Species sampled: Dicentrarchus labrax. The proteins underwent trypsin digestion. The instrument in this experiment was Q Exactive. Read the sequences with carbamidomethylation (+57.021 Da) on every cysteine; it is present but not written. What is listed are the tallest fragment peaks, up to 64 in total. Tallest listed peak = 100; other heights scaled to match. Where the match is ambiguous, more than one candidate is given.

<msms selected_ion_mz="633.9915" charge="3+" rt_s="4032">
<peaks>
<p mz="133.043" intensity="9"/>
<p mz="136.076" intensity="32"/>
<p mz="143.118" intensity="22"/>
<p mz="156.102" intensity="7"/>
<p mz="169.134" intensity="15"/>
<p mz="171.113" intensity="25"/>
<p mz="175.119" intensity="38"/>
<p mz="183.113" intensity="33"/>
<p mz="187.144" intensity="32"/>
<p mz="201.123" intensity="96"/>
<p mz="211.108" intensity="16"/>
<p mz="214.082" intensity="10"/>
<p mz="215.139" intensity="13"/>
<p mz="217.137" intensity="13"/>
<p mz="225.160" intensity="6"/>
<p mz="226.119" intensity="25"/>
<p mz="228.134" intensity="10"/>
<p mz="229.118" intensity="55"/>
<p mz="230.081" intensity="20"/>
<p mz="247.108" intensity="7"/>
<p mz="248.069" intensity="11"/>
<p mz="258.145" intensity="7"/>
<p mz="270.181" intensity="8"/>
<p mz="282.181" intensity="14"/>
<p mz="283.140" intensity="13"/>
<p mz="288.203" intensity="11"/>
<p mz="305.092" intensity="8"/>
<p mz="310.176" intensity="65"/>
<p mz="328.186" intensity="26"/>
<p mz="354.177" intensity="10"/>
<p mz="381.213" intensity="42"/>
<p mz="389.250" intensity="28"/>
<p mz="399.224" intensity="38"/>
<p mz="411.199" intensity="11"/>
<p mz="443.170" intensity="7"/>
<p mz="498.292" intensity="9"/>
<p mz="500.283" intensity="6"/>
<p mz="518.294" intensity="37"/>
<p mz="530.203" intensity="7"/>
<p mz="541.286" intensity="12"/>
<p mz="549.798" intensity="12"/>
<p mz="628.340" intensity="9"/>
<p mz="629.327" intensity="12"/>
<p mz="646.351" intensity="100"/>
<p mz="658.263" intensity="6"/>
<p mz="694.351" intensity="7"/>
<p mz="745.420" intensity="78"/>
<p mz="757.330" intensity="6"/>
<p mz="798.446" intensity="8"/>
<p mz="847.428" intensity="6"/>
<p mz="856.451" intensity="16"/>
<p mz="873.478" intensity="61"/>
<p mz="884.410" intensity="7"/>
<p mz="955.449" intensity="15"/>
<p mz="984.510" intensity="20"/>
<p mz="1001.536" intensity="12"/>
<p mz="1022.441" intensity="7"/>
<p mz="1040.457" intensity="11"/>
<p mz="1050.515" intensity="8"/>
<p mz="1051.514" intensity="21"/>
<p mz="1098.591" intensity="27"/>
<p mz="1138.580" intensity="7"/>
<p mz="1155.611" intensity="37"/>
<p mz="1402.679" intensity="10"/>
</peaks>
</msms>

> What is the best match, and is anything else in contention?
EVVAVSCGPQQVQETIR (99%)

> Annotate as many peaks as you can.
175.119 y1
288.203 y2
389.250 y3
518.294 y4
646.351 y5
745.420 y6
873.478 y7
1001.536 y8
1098.591 y9
549.798 y9^2
1155.611 y10
1402.679 y12
229.118 b2
328.186 b3
399.224 b4
498.292 b5
500.283 y4-18
628.340 y5-18
629.327 y5-17
856.451 y7-17
984.510 y8-17
541.286 y9-17^2
1138.580 y10-17
211.108 b2-18
310.176 b3-18
381.213 b4-18
201.123 a2
143.118 internal VA-28
171.113 internal VA
187.144 internal TI-28
215.139 internal TI
226.119 internal PQ
228.134 internal QV
248.069 internal SC
258.145 internal AVS
270.181 internal VVA
283.140 internal GPQ
305.092 internal SCG
354.177 internal PQQ
411.199 internal GPQQ
443.170 internal CGPQ
133.043 C(cam) immonium

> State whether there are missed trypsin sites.
Missed sites: 0.